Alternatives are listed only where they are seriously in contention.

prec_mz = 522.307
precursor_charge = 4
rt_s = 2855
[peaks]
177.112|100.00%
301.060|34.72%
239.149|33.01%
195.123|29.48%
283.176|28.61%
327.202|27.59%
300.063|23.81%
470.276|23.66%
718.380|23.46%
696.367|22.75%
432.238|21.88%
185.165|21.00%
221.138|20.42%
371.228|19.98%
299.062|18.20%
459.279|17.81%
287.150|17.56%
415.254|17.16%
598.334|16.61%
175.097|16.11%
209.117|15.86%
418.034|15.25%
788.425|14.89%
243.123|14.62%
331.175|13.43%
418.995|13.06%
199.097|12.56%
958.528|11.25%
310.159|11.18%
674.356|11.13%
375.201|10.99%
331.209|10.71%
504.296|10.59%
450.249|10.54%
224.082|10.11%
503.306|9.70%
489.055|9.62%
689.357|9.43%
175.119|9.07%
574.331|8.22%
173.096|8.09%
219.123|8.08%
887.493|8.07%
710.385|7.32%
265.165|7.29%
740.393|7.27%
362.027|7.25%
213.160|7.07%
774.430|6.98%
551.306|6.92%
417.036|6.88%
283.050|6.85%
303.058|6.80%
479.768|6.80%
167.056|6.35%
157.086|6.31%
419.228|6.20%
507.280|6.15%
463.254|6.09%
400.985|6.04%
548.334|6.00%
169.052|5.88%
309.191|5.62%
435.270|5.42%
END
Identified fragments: 175.12 = y1 +R; 331.21 = y3 +GV; 574.33 = y5 +KD; 689.36 = y6 +D; 788.43 = y7 +V; 887.49 = y8 +V; 958.53 = y9 +A; 479.77 = y9²⁺; 710.39 = y13²⁺; 774.43 = y14²⁺ +K; 213.16 = b2 +LV; 185.17 = a2
Possible peptides:
  LVVNLKNFTVAVVDKDGVR, 90%
PTMs: none; Calculated monoisotopic mass: 2085.1946 Da; Explained intensity: 13%; Measured neutral mass: 2085.199 Da; Residues the ladder does not order: L1-V2, V3-L5, N7-V10, K15-D16, G17-V18

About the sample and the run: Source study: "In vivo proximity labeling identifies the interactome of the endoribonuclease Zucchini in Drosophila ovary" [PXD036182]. Biological source: Drosophila melanogaster. Protease used: trypsin. Spectra from Orbitrap Eclipse, fragmentation method HCD.